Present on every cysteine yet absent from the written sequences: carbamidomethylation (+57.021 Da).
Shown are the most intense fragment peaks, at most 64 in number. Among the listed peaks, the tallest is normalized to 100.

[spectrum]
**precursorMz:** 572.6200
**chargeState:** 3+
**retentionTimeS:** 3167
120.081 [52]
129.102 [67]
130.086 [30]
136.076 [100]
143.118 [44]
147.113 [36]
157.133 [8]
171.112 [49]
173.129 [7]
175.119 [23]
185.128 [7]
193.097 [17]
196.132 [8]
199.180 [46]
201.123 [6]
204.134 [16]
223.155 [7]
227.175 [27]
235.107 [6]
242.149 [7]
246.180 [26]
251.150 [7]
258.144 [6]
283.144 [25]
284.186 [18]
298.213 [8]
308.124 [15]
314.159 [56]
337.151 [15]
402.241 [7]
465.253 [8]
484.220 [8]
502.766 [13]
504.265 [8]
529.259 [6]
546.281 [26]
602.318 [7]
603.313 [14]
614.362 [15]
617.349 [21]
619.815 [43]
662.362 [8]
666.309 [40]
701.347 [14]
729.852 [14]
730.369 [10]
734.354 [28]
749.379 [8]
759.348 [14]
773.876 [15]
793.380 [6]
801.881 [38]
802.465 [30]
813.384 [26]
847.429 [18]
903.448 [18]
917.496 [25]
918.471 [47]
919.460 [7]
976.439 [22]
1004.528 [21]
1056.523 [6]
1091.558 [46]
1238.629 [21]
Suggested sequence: LGSGYFSSN(deam)GKLEEVK
Assignment confidence: confident
Mods: deamidation on N9
Mass error: -1.9 ppm
Intensity explained: 54%
Backbone bonds with an ion: 13 of 15
Source protein: Cell division cycle-associated protein 2 (CDCA2, Q69YH5)
Protein's organism: Homo sapiens
Measured neutral mass: 1714.838 Da
Residues the ladder does not order: G10-K11
Ions assigned: 136.08 imm(Y), 129.10 y1-H2O+, 120.08 imm(F), 171.11 b2+, 1091.56 y10+, 143.12 a2+, 619.82 y11++, 801.88 y15++, 147.11 y1+, 802.47 y7+, 130.09 y1-NH3+, 246.18 y2+, 546.28 y10++, 917.50 y8+, 617.35 y5+, 1004.53 y9+, 1238.63 y11+, 308.12 int SGY, 729.85 y13++, 701.35 y12++, 502.77 y9++, 504.27 y4+, 258.14 b3+, 235.11 int FS

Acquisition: Sample: Homo sapiens. Sample details: method: label-free. Digest: trypsin. The experiment used HCD for fragmentation.